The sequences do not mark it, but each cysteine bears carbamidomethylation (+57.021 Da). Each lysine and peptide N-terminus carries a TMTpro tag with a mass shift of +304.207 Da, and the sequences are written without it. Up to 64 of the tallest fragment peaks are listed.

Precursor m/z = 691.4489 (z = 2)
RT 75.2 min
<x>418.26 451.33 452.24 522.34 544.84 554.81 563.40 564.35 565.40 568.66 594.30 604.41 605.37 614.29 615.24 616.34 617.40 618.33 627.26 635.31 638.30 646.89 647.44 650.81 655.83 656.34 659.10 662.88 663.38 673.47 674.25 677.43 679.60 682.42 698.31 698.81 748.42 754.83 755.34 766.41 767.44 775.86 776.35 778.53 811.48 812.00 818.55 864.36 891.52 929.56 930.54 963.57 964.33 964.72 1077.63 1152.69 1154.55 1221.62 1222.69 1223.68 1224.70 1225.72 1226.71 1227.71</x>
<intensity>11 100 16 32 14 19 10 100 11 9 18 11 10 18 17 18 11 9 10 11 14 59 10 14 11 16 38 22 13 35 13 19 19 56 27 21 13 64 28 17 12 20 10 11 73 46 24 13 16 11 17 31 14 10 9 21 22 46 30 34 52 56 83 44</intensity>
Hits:
1. SVIVDLK (80%)
Assigned peaks:
mz,ion
451.33,y1
452.24,y1 isotope
564.35,y2
565.40,y2 isotope
604.41,b3
679.60,y3
682.42,p-H2O(2+)
778.53,y4
818.55,b5
891.52,y5

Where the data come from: The sample comes from Streptomyces formicae. Recorded for this sample: material: whole-cell biomass; medium: SFM agar; time: 5 days growth. The protease used was trypsin. Mass spectrometer Orbitrap Eclipse, fragmentation CID. Fragment tolerance: 0.5 m/z.